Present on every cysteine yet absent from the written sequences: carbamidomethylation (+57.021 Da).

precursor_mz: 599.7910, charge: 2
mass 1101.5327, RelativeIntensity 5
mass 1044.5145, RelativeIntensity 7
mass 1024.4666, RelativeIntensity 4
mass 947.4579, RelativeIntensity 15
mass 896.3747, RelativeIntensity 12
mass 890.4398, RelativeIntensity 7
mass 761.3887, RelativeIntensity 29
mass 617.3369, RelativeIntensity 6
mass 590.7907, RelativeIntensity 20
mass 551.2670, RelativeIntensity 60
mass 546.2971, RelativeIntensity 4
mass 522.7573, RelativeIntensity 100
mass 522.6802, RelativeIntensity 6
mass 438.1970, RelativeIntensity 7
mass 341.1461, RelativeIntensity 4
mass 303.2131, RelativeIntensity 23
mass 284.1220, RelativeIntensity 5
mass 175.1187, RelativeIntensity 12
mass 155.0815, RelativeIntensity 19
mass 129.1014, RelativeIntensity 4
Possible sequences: {"PGPGEGSAGGEKR": 0.99}
Modifications: none
Molecular formula: C48H79N17O19
Theoretical neutral mass: 1197.5738 Da
Mass error: -5.3 ppm
Explained intensity: 97%
Bonds covered: 9 of 12
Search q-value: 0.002
Source protein: Transcription intermediary factor 1-beta (TRIM28, Q13263)
Measured neutral mass: 1197.567 Da
Specificity: one end was not made by the enzyme
Residues the ladder does not order: G6-S7, G9-E11
Matched peaks: y(11)²⁺ 522.7573, y(12)²⁺ 551.2670, y(8) 761.3887, y(2) 303.2131, prec-H2O²⁺ 590.7907, b(2) 155.0815, y(10) 947.4579, y(1) 175.1187, b(11) 896.3747, y(11) 1044.5145, y(9) 890.4398, b(5) 438.1970, y(6) 617.3369, PGE internal 284.1220, y(12) 1101.5327, b(12) 1024.4666, y(5) 546.2971, GPGE internal 341.1461

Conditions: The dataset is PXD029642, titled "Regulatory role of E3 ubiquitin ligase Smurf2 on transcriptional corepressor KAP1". The origin of the sample is Homo sapiens. The sample: strain: HEK293T; material: cells; genotype: FLAG-KAP1 overexpression. The protease here was trypsin. Spectra were acquired by HCD fragmentation; the instrument was Q Exactive.